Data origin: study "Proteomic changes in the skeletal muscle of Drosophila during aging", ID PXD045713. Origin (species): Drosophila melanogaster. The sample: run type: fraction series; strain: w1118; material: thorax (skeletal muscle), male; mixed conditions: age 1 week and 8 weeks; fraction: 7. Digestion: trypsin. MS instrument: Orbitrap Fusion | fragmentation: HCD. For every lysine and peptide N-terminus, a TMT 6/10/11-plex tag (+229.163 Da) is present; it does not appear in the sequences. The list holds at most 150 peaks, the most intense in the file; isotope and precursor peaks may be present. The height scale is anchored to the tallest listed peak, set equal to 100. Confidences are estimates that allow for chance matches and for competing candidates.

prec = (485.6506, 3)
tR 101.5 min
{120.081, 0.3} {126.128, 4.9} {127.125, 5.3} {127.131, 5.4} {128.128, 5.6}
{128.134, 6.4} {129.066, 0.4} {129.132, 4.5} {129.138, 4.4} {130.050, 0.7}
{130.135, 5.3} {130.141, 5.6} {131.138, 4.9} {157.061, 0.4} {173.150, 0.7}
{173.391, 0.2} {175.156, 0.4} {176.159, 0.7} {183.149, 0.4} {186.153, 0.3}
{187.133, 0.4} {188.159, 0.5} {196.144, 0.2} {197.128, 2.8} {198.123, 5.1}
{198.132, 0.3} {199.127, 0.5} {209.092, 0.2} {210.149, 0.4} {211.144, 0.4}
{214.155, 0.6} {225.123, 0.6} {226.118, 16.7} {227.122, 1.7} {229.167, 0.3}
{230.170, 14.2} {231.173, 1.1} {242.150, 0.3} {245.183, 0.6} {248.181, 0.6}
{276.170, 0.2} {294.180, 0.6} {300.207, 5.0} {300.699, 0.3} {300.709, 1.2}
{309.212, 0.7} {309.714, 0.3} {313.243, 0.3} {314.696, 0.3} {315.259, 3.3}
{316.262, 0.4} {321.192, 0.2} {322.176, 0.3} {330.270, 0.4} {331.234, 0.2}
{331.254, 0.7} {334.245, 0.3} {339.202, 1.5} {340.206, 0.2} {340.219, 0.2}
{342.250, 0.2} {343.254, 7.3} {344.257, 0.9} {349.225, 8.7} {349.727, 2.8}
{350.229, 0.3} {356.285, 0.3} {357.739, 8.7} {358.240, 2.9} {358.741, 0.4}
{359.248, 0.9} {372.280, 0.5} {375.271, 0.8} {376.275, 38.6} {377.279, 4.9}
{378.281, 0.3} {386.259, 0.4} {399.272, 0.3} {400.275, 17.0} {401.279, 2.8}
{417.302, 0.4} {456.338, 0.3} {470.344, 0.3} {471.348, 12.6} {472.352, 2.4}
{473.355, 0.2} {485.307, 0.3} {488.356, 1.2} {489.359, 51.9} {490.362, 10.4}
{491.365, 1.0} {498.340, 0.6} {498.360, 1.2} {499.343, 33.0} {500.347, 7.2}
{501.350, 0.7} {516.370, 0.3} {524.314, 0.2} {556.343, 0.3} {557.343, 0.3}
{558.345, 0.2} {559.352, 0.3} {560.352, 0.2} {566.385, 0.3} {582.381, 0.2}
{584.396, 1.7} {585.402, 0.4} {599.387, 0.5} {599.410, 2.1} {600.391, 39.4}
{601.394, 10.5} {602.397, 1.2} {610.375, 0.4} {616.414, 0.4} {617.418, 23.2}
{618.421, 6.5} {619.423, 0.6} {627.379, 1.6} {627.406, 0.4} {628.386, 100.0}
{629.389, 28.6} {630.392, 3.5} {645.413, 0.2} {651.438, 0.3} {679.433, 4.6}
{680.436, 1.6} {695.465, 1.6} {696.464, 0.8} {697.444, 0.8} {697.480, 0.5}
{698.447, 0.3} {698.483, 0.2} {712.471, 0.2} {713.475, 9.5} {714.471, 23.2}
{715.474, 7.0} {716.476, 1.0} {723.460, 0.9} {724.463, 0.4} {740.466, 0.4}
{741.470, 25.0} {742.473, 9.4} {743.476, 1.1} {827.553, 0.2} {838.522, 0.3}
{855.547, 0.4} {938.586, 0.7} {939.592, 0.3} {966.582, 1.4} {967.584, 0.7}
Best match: LGVELPQLK - near certain, 99%
Elemental formula: C62[13C]8H121N13[15N]2O17
Precursor mass error: +1.8 ppm
Share of listed intensity explained: 93%
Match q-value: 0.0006
Protein match: GH15921p (cg16820, Q9VK11)
Position in protein: 175-183
Protein's organism: Drosophila melanogaster
Fragment matches:
* 126.128 = reporter ion
* 127.125 = reporter ion
* 127.131 = reporter ion
* 128.128 = reporter ion
* 128.134 = reporter ion
* 129.132 = reporter ion
* 129.138 = reporter ion
* 130.135 = reporter ion
* 130.141 = reporter ion
* 131.138 = reporter ion
* 183.149 = int LP-28
* 198.123 = int PQ-28
* 199.127 = int PQ-28 13C
* 211.144 = int LP
* 214.155 = int QL-28
* 226.118 = int PQ
* 227.122 = int PQ 13C
* 230.170 = intact tag
* 231.173 = intact tag 13C
* 242.150 = int QL
* 245.183 = y2(2+)
* 300.699 = y3-17(2+)
* 309.212 = y3(2+)
* 309.714 = y3(2+) 13C
* 315.259 = a1
* 316.262 = a1 13C
* 339.202 = int LPQ
* 340.206 = int LPQ 13C
* 343.254 = b1
* 344.257 = b1 13C
* 349.225 = y4-17(2+)
* 349.727 = y4-17(2+) 13C
* 350.229 = y4-17(2+) 13C2
* 357.739 = y4(2+)
* 358.240 = y4(2+) 13C
* 358.741 = y4(2+) 13C2
* 359.248 = y1-17
* 372.280 = a2
* 376.275 = y1
* 377.279 = y1 13C
* 378.281 = y1 13C2
* 400.275 = b2
* 401.279 = b2 13C
* 471.348 = a3
* 472.352 = a3 13C
* 473.355 = a3 13C2
* 489.359 = y2
* 490.362 = y2 13C
* 491.365 = y2 13C2
* 499.343 = b3
* 500.347 = b3 13C
* 501.350 = b3 13C2
* 599.410 = y3-18
* 600.391 = y3-17
* 601.394 = y3-17 13C
* 602.397 = y3-17 13C2
* 610.375 = b4-18
* 617.418 = y3
* 618.421 = y3 13C
* 619.423 = y3 13C2
* 628.386 = b4
* 629.389 = b4 13C
* 630.392 = b4 13C2
* 696.464 = y4-18
* 697.444 = y4-17
* 698.447 = y4-17 13C
* 713.475 = a5
* 714.471 = y4
* 715.474 = y4 13C
* 716.476 = y4 13C2
* 723.460 = b5-18
* 724.463 = b5-18 13C
* 741.470 = b5
* 742.473 = b5 13C
* 743.476 = b5 13C2
* 827.553 = y5
* 838.522 = b6
* 938.586 = y6-18
* 939.592 = y6-18 13C
* 966.582 = b7
* 967.584 = b7 13C